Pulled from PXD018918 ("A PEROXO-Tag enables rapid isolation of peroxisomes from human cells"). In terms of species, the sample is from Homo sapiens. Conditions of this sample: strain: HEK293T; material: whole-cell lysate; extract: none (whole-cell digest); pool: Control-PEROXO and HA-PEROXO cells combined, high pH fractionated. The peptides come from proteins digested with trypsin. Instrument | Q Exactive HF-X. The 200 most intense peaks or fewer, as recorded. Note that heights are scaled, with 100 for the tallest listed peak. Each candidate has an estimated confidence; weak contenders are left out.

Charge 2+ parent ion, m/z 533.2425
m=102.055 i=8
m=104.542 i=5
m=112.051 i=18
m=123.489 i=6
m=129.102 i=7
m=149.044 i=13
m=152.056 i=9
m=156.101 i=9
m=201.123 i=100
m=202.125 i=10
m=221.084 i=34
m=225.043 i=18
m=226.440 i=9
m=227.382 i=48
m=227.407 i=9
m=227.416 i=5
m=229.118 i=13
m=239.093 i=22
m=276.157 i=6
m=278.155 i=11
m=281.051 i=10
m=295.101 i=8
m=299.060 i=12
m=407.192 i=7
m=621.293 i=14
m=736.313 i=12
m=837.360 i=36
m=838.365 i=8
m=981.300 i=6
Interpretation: DITDVDEMK
Probability: 99%
Mods: none; Formula: C43H72N10O19S; Error: +0.8 ppm; Intensity explained: 48%; Backbone bonds with an ion: 5 of 8; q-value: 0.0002; Protein match: RAD50-interacting protein 1 (RINT1, Q6NUQ1); Protein positions: 466-474; Protein's organism: Homo sapiens; Order not shown by the fragments: D1-I2, V5-D6, M8-K9
Labelled peaks: a2 (201.123), y7 (837.360), y5 (621.293), b2 (229.118), y6 (736.313), y2 (278.155), a2 M+1 (202.125), y7 M+1 (838.365), immonium E (102.055), y1-H2O (129.102), y3 (407.192)